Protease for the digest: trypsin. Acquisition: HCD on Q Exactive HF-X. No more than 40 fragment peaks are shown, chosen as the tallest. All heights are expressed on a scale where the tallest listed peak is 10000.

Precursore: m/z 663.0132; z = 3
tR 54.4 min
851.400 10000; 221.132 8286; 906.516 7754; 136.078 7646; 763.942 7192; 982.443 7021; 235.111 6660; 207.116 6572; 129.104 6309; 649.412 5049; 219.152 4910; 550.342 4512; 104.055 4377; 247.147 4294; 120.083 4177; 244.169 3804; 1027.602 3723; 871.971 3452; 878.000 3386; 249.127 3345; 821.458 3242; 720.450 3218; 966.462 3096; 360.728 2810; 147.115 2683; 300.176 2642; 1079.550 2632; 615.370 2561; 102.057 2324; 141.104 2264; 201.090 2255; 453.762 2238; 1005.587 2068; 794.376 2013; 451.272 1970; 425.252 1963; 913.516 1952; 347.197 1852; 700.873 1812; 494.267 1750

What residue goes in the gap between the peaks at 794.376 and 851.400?
Gap: 57.024 | Match: glycine (G) | Residue mass: 57.021

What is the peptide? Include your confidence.
HSLIVVAEGVMGGNEFAEK, 99%

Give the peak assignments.
| m/z | ion |
|---|---|
| 102.06 | immonium E |
| 104.06 | immonium M |
| 120.08 | immonium F |
| 129.10 | y_1-H2O |
| 147.12 | y_1 |
| 201.09 | int. AE |
| 347.20 | y_3 |
| 360.73 | b_7++ |
| 425.25 | b_8++ |
| 451.27 | b_4 |
| 453.76 | b_9++ |
| 494.27 | y_4 |
| 550.34 | b_5 |
| 649.41 | b_6 |
| 720.45 | b_7 |
| 794.38 | y_7 |
| 851.40 | y_8 |
| 906.52 | b_9 |
| 982.44 | y_9 |
| 1005.59 | b_10 |

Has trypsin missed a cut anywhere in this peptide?
No missed sites.

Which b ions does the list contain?
b4, b5, b6, b7, b8, b9 and b10.

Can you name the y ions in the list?
y1, y3, y4, y7, y8 and y9.